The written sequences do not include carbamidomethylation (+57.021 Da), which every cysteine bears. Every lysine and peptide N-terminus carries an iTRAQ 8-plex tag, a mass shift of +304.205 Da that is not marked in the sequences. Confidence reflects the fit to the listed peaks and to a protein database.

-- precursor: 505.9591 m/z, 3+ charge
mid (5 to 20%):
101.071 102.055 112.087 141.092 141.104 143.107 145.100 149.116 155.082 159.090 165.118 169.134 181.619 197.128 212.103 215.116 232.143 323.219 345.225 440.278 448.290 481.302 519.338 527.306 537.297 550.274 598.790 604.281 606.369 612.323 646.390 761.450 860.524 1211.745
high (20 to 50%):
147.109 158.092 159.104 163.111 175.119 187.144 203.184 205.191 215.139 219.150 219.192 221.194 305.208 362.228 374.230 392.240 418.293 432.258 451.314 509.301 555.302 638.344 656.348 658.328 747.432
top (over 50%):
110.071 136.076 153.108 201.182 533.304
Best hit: SYTITLTSLGR
Estimated probability: 99%
Not ruled out: nothing close
Calculated mass: 1514.8611 Da; Mass error: -3.7 ppm; Intensity explained: 34%; Bonds covered: 10 of 10; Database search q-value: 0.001; Protein: Alpha-galactosidase (GLA, A0A452EX54); Organism: Capra hircus; Neutral mass: 1514.855 Da; Order not fixed by the main ion series: none
Ions assigned: 175.119 y1; 232.143 y2; 345.225 y3; 432.258 y4; 533.304 y5; 646.390 y6; 747.432 y7; 860.524 y8; 392.240 b1; 555.302 b2; 656.348 b3; 158.092 y1-NH3; 215.116 y2-NH3; 537.297 b2-H2O; 638.344 b3-H2O; 527.306 a2; 112.087 immonium R-NH3; 136.076 immonium Y

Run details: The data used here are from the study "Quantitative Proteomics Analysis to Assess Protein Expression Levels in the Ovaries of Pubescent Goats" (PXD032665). The biological material was derived from Capra hircus. Sample details: strain: Anhui white goat; material: ovary; itraq mix: prepubertal and pubertal ovaries. The protease used was trypsin. Note that the instrument was Q Exactive HF.